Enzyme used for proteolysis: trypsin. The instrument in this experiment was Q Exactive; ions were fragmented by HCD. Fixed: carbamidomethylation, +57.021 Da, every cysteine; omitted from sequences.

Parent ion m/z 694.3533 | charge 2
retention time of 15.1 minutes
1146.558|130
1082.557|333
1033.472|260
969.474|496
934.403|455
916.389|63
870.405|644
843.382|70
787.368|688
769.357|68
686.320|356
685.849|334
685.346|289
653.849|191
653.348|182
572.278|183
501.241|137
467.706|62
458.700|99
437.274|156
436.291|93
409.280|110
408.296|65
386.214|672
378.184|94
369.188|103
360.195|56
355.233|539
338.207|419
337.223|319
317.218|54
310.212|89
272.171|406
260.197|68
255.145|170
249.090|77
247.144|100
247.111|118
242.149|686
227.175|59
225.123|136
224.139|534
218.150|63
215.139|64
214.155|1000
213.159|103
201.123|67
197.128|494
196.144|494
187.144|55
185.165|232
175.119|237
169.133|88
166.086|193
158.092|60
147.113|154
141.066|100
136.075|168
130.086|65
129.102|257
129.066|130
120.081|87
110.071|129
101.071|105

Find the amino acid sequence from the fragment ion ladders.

Charge 2+ and m/z 694.3533 put the neutral mass of the precursor at 1386.692 Da.

y series, C-terminal residue first, counted from water plus a proton (19.018):
y1 175.119: +156.101 = R
y2 272.171: +97.052 = P
y3 386.214: +114.043 = N
y4 501.241: +115.027 = D
y5 572.278: +71.037 = A
y6 686.320: +114.042 = N
y7 787.368: +101.048 = T
y8 934.403: +147.035 = M(+15.99)
y9 1033.472: +99.069 = V
y10 1146.558: +113.086 = L/I
From the final y ion to the full peptide (MH+): 241.14 = a gap, perhaps L/I + Q

From the N-terminus, the b series, with one proton (1.007) as its origin:
b2 242.149: +241.142 = a gap, perhaps L/I + Q
b3 355.233: +113.084 = L/I

Partial sequence: <241.142>LVM[Oxidation]TNADNPR. Mass does not tell L from I, so L stands for either.

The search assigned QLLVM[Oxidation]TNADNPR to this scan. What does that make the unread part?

The gap of 241.142 is QL, calculated 241.143.
The whole peptide comes to 1386.693 Da, against 1386.692 measured.

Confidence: high
Labelled peaks: a1+ at 101.071; y1-NH3+ at 158.092; y1+ at 175.119; int LV-CO at 185.165; int LV at 213.159; a2+ at 214.155; b2-H2O+ at 224.139; b2-NH3+ at 225.123; int LL at 227.175; b2+ at 242.149; int VM[Oxidation] at 247.111; int M[Oxidation]T at 249.090; y2-NH3+ at 255.145; y2+ at 272.171; b3-H2O+ at 337.223; b3-NH3+ at 338.207; b3+ at 355.233; int LVM[Oxidation] at 360.195; y3-NH3+ at 369.188; y3+ at 386.214; b4-H2O+ at 436.291; b4-NH3+ at 437.274; y8-H2O++ at 458.700; y8++ at 467.706; y4+ at 501.241; y5+ at 572.278; prec-H2O++ at 685.346; prec-H2O++ 13C at 685.849; y6+ at 686.320; y7-H2O+ at 769.357; y7+ at 787.368; y8-CH4SO+ at 870.405; y8-H2O+ at 916.389; y8+ at 934.403; y9-CH4SO+ at 969.474; y9+ at 1033.472; y10-CH4SO+ at 1082.557; y10+ at 1146.558